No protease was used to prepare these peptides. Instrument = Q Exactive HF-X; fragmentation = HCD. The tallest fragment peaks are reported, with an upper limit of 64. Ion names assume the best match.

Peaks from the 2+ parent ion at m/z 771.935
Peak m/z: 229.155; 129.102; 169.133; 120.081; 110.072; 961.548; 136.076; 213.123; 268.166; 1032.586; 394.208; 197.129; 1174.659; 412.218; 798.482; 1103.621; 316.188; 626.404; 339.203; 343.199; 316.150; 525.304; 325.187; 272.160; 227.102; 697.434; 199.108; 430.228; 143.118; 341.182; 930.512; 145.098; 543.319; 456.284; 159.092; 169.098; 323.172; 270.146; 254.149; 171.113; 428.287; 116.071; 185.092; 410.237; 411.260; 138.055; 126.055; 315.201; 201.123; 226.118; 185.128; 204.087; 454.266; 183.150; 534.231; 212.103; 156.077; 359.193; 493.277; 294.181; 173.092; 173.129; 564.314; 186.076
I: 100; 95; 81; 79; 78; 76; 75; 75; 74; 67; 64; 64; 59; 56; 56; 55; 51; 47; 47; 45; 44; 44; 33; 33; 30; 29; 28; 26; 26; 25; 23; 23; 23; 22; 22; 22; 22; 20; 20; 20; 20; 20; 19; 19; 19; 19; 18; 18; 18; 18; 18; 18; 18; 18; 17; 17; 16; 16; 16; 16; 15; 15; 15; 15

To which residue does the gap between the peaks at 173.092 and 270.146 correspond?
For a gap of 97.054, the match is proline (P), with residue mass 97.053.

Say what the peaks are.
y6 = 626.404; y7 = 697.434; y8 = 798.482; y9 = 961.548; y10 = 1032.586; y11 = 1103.621; y12 = 1174.659; b2 = 173.092; b3 = 270.146; b6-H2O = 493.277; b7-H2O = 564.314; a2 = 145.098; internal APV = 268.166; internal APVA = 339.203; internal PVAAA = 410.237; imm. Y = 136.076

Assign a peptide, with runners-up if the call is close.
TAPVAAAYTAPVAARL - very strong

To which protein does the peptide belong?
Cuticle protein 16.5 (HERILL_LOCUS5705, A0A7R8UL81), residues 76 to 91 (shared; other genes: 2).

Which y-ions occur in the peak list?
y6, y7, y8, y9, y10, y11 and y12.

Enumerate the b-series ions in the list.
b2 and b3.

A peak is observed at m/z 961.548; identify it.
For m/z 961.548, the assignment is y9: the last 9 residues (YTAPVAARL), charge 1+.